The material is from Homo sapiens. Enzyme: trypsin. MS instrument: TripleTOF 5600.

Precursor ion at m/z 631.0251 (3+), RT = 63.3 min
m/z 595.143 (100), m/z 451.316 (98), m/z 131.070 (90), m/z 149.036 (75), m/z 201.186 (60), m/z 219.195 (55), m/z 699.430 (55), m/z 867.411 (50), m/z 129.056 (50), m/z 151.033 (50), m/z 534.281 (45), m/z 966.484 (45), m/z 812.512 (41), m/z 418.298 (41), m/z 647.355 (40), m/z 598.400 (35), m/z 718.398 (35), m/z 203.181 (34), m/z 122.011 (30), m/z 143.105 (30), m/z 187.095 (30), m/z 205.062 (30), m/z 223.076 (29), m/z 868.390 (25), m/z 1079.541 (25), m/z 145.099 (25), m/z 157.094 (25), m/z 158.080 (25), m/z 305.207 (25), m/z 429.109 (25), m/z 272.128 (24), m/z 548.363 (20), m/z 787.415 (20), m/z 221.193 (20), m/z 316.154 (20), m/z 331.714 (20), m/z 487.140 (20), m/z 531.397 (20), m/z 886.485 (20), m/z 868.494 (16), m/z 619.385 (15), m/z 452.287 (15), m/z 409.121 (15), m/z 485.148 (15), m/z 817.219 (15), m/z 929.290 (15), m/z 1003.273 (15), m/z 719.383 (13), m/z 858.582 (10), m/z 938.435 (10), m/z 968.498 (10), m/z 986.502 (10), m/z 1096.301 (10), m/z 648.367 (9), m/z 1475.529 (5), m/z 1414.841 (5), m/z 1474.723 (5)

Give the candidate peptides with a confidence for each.
[iTRAQ8plex]-DNIAC[Methylthio]VILTFK[iTRAQ8plex]
ID confidence: confident, 99%

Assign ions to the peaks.
451.316	y1
534.281	b2
647.355	b3
699.430	y3
718.398	b4
812.512	y4
867.411	b5
1079.541	b7

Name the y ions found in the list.
y1, y3 and y4.

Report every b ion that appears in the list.
b2, b3, b4, b5 and b7.

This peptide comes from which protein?
Glucose-6-phosphate 1-dehydrogenase (G6PD, P11413), residues 228 to 238.

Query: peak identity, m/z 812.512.
m/z 812.512 = y4; the last 4 residues (LTFK), charge 1+.